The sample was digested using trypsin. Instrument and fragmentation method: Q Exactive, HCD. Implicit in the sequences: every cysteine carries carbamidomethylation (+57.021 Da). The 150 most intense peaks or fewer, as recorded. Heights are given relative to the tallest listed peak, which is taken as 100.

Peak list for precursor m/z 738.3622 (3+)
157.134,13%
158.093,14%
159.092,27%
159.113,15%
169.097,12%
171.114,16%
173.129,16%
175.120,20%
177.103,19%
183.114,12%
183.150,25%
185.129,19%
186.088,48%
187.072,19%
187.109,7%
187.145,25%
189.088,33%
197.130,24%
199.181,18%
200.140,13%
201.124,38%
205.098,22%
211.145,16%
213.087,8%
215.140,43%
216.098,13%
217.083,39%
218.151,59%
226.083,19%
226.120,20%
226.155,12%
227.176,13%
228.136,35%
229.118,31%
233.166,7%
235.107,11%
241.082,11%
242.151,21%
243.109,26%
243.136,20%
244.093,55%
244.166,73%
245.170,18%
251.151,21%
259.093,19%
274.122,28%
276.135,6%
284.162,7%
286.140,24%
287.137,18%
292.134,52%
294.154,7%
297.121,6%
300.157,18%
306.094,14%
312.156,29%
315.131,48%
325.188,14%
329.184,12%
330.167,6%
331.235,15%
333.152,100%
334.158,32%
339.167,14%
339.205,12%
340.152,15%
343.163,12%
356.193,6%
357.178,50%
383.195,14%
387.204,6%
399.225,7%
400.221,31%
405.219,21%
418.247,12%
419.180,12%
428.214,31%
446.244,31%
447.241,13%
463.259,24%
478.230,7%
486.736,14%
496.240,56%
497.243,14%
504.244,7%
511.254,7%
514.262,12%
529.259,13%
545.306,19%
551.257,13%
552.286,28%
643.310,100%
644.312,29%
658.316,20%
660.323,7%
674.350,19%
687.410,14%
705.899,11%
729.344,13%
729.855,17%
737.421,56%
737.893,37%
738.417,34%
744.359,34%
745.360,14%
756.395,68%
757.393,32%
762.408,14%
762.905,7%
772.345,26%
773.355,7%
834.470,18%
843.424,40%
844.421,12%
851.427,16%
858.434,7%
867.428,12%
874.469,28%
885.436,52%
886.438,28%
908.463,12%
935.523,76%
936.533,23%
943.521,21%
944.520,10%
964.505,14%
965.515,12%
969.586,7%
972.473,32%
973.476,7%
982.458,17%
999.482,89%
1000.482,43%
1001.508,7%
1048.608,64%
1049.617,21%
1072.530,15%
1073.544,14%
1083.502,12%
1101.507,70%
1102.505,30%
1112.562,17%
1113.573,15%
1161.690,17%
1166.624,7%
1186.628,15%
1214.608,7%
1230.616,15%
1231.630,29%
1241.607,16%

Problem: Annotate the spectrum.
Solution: 218.151 y2 +AK | 496.240 y4 +YD | 643.310 y5 +F | 756.395 y6 +L | 885.436 y7 +E | 999.482 y8 +N | 1112.562 y9 +I | 1241.607 y10 +E | 217.083 b2 +DT | 330.167 b3 +I | 744.359 b7 | 843.424 b8 +V | 972.473 b9 +E | 486.736 b9++ | 1101.507 b10 +E | 551.257 b10++ | 729.344 b13++ +INE | 200.140 y2-H2O | 201.124 y2-NH3 | 478.230 y4-H2O | 867.428 y7-H2O | 982.458 y8-NH3 | 312.156 b3-H2O | 1083.502 b10-H2O | 189.088 a2 | 329.184 internal TIN | 339.167 internal EIN-H2O | 357.178 internal EIN | 400.221 internal KGDV | 504.244 internal NELF | 497.243 y4 iso1 | 644.312 y5 iso1 | 745.360 b7 iso1 | 757.393 y6 iso1 | 844.421 b8 iso1 | 886.438 y7 iso1 | 973.476 b9 iso1 | 1000.482 y8 iso1 | 1102.505 b10 iso1 | 1113.573 y9 iso1

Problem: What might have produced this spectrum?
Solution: DTINKGDVEEINELFYDAK, confident, 99%

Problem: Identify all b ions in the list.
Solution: b2, b3, b7, b8, b9, b10 and b13.